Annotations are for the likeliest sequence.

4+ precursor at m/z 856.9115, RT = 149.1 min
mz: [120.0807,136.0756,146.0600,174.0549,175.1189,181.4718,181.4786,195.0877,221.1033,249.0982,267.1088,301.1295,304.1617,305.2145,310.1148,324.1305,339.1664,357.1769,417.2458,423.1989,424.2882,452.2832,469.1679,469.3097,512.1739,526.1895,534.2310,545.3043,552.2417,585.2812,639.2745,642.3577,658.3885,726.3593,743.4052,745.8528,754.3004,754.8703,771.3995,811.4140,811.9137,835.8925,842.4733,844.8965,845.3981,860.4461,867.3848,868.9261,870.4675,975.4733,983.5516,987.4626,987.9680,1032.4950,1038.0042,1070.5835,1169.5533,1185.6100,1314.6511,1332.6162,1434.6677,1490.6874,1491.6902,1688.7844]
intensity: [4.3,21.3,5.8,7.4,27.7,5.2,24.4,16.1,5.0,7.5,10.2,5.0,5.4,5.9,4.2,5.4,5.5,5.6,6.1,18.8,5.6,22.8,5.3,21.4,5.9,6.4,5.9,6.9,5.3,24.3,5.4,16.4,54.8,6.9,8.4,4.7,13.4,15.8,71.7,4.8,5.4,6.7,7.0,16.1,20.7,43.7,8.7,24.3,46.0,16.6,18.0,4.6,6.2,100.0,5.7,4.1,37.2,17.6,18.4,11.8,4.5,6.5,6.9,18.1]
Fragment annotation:
175.1189: y1
304.1617: y2
417.2458: y3
545.3043: y4
658.3885: y5
860.4461: y7
975.4733: y8
1032.4950: y9
1169.5533: y10
585.2812: y10²⁺
1332.6162: y11
1490.6874: y13
745.8528: y13²⁺
1688.7844: y15
844.8965: y15²⁺
987.4626: y18²⁺
452.2832: b1
642.3577: b2
771.3995: b3
870.4675: b4
983.5516: b5
1070.5835: b6
1185.6100: b7
1314.6511: b8
726.3593: b9²⁺
754.8703: b10²⁺
811.4140: b11²⁺
868.9261: b12²⁺
835.8925: y15-H2O²⁺
1038.0042: b16-H2O²⁺
424.2882: a1
743.4052: a3
842.4733: a4
195.0877: HG internal
249.0982: EH-H2O internal
267.1088: EH internal
301.1295: YH internal
310.1148: HGD internal
324.1305: EHG internal
357.1769: DLQ internal
423.1989: HGID internal
469.1679: SDEH internal
120.0807: Imm-F
136.0756: Imm-Y
305.2145: whole tag
811.9137: b11²⁺ 13C
845.3981: y15²⁺ 13C
987.9680: y18²⁺ 13C
1491.6902: y13 13C
Top hit: (tmtpro)-FW(kyn)EVISDEHGIDPTGTYHGDSDLQLER, 0.90
Modified residues: a TMTpro tag on the N-terminus and oxidation to kynurenine on W2
Formula: C144[13C]7H223N37[15N]2O52
Calculated mass: 3423.6180 Da
Explained intensity: 86%
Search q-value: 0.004

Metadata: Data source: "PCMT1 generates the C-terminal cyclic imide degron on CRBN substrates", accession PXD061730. The study's record names Homo sapiens and Mus musculus. The protease here was trypsin. Tandem mass spectra were obtained on Orbitrap Eclipse by means of HCD fragmentation.